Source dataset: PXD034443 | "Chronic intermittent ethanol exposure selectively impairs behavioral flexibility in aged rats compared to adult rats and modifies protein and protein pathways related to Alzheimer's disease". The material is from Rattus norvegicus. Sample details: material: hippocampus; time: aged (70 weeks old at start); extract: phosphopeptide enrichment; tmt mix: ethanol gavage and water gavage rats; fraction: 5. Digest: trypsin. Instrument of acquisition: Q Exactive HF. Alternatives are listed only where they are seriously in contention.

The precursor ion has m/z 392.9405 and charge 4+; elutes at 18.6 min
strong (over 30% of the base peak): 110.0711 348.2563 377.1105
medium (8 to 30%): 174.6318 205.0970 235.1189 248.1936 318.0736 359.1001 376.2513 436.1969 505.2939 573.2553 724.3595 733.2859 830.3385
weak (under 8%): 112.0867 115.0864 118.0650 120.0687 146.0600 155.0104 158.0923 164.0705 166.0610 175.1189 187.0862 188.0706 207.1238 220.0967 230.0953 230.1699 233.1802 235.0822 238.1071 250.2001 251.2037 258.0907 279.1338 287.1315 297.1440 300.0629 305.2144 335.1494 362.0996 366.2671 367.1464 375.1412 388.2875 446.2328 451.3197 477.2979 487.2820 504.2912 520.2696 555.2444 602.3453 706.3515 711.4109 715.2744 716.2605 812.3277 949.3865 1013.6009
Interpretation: (+304.21)-AEPHPC(+57.02)HTC(+57.02)R
Confidence: confident, 99%
Molecular formula: C58[13C]7H102N20[15N]2O19S2
Theoretical neutral mass: 1567.7309 Da
Precursor error: +1.3 ppm
Intensity explained: 55%
From protein: Protein disulfide isomerase Creld1 (Creld1, Q4V7F2)
Neutral mass: 1567.733 Da
Residues the ladder does not order: none
Assigned peaks:
- H immonium, 110.0711
- R-NH3 immonium, 112.0867
- y1-NH3, 158.0923
- y1, 175.1189
- internal-PH-CO, 207.1238
- internal-PC(+57.02)-CO, 230.0953
- internal-PH, 235.1189
- internal-PC(+57.02), 258.0907
- y4++, 287.1315
- intact tag, 305.2144
- y2, 335.1494
- a1, 348.2563
- y5++, 367.1464
- b1, 376.2513
- y3, 436.1969
- a2, 477.2979
- b2-H2O, 487.2820
- b2, 505.2939
- y4-H2O, 555.2444
- y4, 573.2553
- b3, 602.3453
- y5-H2O, 715.2744
- y5-NH3, 716.2605
- y5, 733.2859
- y6-H2O, 812.3277
- y6, 830.3385
- y7-H2O, 949.3865